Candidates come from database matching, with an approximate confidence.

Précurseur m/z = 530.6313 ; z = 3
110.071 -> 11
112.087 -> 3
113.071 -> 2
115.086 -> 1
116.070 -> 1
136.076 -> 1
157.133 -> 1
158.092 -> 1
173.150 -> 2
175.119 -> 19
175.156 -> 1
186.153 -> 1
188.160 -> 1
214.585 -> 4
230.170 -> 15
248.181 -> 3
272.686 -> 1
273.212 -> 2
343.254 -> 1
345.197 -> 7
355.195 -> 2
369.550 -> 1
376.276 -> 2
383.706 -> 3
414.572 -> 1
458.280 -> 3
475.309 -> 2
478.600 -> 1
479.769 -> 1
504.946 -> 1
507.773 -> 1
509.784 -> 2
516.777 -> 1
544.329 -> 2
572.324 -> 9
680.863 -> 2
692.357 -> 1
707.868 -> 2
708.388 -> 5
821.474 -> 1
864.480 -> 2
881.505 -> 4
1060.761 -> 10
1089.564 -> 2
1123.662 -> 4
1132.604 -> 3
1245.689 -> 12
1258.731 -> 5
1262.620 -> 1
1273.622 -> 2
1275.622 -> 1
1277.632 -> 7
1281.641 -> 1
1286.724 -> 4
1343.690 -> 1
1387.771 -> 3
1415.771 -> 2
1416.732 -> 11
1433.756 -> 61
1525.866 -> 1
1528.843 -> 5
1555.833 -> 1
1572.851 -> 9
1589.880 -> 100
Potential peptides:
1. (+229.16)-DLNHGK(+229.16)YER: 99%
Modified residues: a TMT 6/10/11-plex tag on the N-terminus and a TMT 6/10/11-plex tag on K6
Theoretical neutral mass: 1588.8727 Da
Precursor mass error: -0.4 ppm
Matched intensity: 59%
Backbone bonds with an ion: 8 of 8
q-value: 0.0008
Species: Homo sapiens
Residues whose order the peaks leave open: none
Fragment annotation: 175.12 is y1; 881.51 is y5; 509.78 is y6++; 1132.60 is y7; 1245.69 is y8; 345.20 is b1; 458.28 is b2; 572.32 is b3; 355.20 is b4++; 383.71 is b5++; 1123.66 is b6; 1286.72 is b7; 1415.77 is b8; 708.39 is b8++; 158.09 is y1-NH3; 864.48 is y5-NH3; 692.36 is b4-NH3; 544.33 is a3; 1258.73 is a7; 1387.77 is a8; 1589.88 is precursor; 110.07 is Imm-H; 112.09 is Imm-R-NH3; 136.08 is Imm-Y; 230.17 is cleaved tag

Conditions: Taxonomy: Homo sapiens. Sample conditions: material: esophageal biopsy; multiplexed: Barrett's esophagus, paired adjacent normal and non-Barrett's control biopsies. Enzymatic digestion was performed using trypsin. Instrument of acquisition: Q Exactive HF-X. Multiply charged fragments may be listed at their singly charged m/z, since the data were charge-deconvoluted.